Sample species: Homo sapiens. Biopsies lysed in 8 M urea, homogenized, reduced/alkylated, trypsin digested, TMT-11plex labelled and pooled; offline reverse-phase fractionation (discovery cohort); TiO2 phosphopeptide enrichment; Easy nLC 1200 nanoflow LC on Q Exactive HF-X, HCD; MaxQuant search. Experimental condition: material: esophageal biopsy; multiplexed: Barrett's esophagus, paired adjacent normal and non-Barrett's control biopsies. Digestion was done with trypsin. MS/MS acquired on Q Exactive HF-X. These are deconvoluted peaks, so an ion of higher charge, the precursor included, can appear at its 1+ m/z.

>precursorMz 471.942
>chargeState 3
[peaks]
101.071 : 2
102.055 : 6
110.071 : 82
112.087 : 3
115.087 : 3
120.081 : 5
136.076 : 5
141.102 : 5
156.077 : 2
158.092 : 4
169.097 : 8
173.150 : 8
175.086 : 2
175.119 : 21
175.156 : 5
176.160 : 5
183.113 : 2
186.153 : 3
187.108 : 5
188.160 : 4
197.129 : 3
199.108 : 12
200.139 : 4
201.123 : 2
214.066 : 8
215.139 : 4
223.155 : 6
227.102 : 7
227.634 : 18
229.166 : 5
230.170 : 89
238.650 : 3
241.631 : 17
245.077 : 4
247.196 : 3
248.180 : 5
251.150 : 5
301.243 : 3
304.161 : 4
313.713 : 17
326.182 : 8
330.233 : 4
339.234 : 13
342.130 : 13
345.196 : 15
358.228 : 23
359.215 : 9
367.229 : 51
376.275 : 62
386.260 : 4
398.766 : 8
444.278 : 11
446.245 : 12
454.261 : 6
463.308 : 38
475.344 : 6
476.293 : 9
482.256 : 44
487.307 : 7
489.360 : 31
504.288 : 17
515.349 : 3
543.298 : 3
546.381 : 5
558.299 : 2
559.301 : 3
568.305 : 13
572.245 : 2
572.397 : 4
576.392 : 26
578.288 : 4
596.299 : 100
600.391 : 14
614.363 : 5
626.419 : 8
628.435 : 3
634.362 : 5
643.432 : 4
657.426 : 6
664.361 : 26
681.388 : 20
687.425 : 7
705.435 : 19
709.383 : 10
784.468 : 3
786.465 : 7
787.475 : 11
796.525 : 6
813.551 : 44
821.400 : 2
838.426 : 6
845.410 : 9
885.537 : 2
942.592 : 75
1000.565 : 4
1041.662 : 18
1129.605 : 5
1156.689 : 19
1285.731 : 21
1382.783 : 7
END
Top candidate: [TMT6plex]-DHNIELSK[TMT6plex]
Posterior probability: 0.99
Other candidates: none found
Elemental formula: C56[13C]8H106N14[15N]2O19; Calculated monoisotopic mass: 1412.8029 Da; Residues the ladder does not order: none
Ions assigned: 376.275 = y1 +K[TMT6plex] | 463.308 = y2 +S | 576.392 = y3 +L | 705.435 = y4 +E | 345.196 = b1 +[TMT6plex]-D | 482.256 = b2 +H | 241.631 = b2^2 | 596.299 = b3 +N | 709.383 = b4 +I | 838.426 = b5 +E | 223.155 = y2-H2O^2 | 687.425 = y4-H2O | 578.288 = b3-H2O | 821.400 = b5-NH3 | 454.261 = a2 | 568.305 = a3 | 681.388 = a4 | 102.055 = imm(E) | 110.071 = imm(H) | 230.170 = whole tag